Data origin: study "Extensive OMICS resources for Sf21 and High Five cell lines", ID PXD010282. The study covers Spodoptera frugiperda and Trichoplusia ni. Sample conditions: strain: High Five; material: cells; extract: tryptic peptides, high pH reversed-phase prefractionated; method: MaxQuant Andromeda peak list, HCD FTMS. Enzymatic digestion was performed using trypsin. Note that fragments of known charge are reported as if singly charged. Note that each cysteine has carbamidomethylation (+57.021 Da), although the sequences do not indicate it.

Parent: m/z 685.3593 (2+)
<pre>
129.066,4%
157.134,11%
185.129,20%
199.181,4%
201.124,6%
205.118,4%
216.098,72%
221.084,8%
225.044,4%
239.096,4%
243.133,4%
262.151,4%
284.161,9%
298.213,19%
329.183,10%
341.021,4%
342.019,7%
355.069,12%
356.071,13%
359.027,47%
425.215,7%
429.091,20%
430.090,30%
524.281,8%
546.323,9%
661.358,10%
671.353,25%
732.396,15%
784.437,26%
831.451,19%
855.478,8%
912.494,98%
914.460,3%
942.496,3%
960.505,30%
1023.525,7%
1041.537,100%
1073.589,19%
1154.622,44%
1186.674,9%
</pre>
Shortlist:
  TNIEGALFVYSR [very high, 99%]
Modified residues: none | Elemental formula: C62H96N16O19 | Theoretical neutral mass: 1368.7038 Da | Precursor error: +0.2 ppm | Intensity explained: 59% | Bond coverage: 9 of 11 | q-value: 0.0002 | Observed mass: 1368.704 Da
Explained peaks: y(2) at 262.15 | y(3) at 425.22 | y(4) at 524.28 | y(5) at 671.35 | y(6) at 784.44 | y(7) at 855.48 | y(8) at 912.49 | y(9) at 1041.54 | y(10) at 1154.62 | b(2) at 216.10 | b(3) at 329.18 | y(9)-H2O at 1023.53 | int GA at 129.07 | int AL-CO at 157.13 | int AL at 185.13 | int IE at 243.13